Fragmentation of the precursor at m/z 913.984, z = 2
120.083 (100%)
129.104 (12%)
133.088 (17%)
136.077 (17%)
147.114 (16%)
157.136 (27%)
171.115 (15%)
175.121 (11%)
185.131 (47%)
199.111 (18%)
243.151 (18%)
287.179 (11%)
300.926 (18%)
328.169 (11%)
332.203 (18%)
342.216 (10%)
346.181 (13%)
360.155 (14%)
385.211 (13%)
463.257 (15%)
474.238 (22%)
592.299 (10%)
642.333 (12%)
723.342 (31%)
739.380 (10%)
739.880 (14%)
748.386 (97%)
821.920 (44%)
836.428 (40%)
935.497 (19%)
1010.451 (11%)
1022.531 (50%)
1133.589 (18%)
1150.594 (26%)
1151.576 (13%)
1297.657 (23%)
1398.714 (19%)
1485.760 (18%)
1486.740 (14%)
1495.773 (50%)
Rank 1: ALFPTFQSVIMENTTK
Estimated probability: 99%
Modified residues: none
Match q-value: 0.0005
Peak assignments: {"120.083": "Imm-F", "129.104": "y1-H2O", "147.114": "y1", "157.136": "a2", "171.115": "PT-CO internal", "185.131": "b2", "199.111": "PT internal", "328.169": "FPT-H2O internal", "332.203": "b3", "346.181": "FPT internal", "463.257": "y4", "474.238": "PTFQ internal", "592.299": "y5", "723.342": "y6", "739.380": "y13-H2O 2+", "739.880": "y13-NH3 2+", "748.386": "y13 2+", "821.920": "y14 2+", "836.428": "y7", "935.497": "y8", "1022.531": "y9", "1150.594": "y10", "1297.657": "y11", "1398.714": "y12", "1495.773": "y13"}

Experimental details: Recorded for this sample: material: bacterial cells; medium: meat simulation medium; time: exponential growth phase. Proteolytic enzyme: trypsin. Mass spectrometer Q Exactive HF-X, fragmentation HCD.